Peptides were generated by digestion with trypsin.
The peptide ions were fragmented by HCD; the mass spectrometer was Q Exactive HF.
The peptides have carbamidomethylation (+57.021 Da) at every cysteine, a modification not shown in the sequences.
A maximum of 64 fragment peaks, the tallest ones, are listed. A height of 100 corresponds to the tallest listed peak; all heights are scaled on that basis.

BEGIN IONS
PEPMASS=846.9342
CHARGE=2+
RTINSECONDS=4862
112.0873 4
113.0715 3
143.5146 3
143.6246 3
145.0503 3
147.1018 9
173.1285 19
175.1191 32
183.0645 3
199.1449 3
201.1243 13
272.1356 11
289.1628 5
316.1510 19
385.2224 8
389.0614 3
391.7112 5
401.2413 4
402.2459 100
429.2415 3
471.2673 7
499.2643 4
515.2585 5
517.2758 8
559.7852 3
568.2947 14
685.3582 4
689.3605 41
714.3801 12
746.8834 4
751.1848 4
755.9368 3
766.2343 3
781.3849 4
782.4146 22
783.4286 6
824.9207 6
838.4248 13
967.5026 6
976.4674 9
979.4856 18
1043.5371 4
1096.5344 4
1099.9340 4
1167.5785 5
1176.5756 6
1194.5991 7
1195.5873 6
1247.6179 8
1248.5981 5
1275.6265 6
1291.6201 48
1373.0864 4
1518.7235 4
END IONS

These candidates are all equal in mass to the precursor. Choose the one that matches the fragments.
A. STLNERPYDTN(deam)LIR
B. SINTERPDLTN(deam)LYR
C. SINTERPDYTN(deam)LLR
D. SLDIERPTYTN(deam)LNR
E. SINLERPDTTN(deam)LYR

D, peptide SLDIERPTYTN(deam)LNR. b and y ion matches: 2 for A, 4 for B, 4 for C, 12 for D and 4 for E.

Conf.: 99%
Ion assignments: 402.2459 -> y3 | 1291.6201 -> b11 | 689.3605 -> y11 2+ | 175.1191 -> y1 | 316.1510 -> b3 | 173.1285 -> a2 | 979.4856 -> y8 | 568.2947 -> y9 2+ | 838.4248 -> precursor-NH3 2+ | 201.1243 -> b2 | 714.3801 -> b6 | 272.1356 -> y2-NH3 | 517.2758 -> y4 | 385.2224 -> y3-NH3 | 289.1628 -> y2 | 781.3849 -> y6 | 112.0873 -> imm(R-NH3) | 499.2643 -> y4-H2O | 559.7852 -> y9-NH3 2+